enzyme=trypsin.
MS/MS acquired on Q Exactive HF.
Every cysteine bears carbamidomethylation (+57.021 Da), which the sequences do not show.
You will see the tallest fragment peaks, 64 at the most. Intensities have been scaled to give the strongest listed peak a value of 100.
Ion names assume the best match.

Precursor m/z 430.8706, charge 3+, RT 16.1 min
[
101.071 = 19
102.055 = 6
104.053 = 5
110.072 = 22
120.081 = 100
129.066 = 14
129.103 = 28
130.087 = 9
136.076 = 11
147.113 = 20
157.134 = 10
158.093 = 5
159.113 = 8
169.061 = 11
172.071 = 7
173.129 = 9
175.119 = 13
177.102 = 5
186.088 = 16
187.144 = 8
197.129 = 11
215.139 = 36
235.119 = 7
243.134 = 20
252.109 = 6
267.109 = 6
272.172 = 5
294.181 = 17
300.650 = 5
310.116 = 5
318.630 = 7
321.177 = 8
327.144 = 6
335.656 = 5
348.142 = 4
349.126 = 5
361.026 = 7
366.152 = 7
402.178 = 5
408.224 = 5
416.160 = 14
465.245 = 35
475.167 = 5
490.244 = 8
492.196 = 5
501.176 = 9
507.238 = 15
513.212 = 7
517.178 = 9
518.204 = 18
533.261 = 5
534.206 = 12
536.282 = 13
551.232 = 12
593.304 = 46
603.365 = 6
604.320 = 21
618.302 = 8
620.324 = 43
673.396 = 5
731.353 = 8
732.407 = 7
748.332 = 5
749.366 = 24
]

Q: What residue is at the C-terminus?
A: That is lysine (K).

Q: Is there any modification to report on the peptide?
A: Negative.

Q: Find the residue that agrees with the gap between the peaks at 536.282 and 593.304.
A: The distance between the peaks is 57.022, which fits the residue mass of glycine (G), 57.021.

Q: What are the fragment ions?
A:
- y1 +K, 147.113
- y2 +F, 294.181
- y3 +N, 408.224
- y4 +G, 465.245
- y5 +A, 536.282
- y6 +G, 593.304
- b3 +NNH, 366.152
- b5 +QG, 551.232
- y1-H2O, 129.103
- y1-NH3, 130.087
- b3-H2O, 348.142
- b3-NH3, 349.126
- b5-NH3, 534.206
- internal-GAG, 186.088
- Imm-Q, 101.071
- Imm-H, 110.072
- Imm-F, 120.081

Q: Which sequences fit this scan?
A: {"NNHQGFGAGNFK": "99%"}